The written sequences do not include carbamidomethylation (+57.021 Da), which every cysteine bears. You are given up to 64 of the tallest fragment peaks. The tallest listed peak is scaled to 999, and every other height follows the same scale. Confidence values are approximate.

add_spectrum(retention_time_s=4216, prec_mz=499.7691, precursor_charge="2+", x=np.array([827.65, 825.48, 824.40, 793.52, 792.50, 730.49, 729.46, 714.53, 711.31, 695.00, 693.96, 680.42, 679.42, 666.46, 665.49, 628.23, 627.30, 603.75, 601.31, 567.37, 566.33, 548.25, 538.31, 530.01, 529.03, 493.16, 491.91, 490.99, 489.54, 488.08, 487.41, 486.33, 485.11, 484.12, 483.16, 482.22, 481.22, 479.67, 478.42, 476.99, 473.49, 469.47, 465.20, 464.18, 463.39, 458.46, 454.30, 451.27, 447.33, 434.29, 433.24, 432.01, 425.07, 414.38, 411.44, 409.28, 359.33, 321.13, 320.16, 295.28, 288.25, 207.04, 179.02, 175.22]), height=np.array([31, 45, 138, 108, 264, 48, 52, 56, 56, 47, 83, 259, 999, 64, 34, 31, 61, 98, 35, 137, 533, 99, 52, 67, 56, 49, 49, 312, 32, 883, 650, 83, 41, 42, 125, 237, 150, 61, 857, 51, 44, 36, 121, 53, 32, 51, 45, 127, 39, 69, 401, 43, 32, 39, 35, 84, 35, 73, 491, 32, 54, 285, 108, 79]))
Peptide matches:
1. (carb)-YILDYLR - fairly high, 90%
Molecular formula: C47H71N11O13; Theoretical neutral mass: 997.5233 Da; Intensity explained: 47%; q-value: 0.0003; Observed mass: 997.524 Da; Stretches of unproven order: none
Ions assigned:
679.42 y5
566.33 y4
320.16 b2
433.24 b3
490.99 precursor-H2O++
207.04 b1
792.50 y6
680.42 y5 13C
824.40 b6
567.37 y4 13C
451.27 y3
179.02 a1
793.52 y6 13C
548.25 b4
175.22 y1
711.31 b5
288.25 y2
825.48 b6 13C

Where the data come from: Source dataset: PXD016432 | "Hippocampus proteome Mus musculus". The sample under study is from Mus musculus. The peptides result from digestion with trypsin. Instrument used: Orbitrap Fusion ETD. Fragmentation used: CID. Fragment tolerance: 0.5 m/z.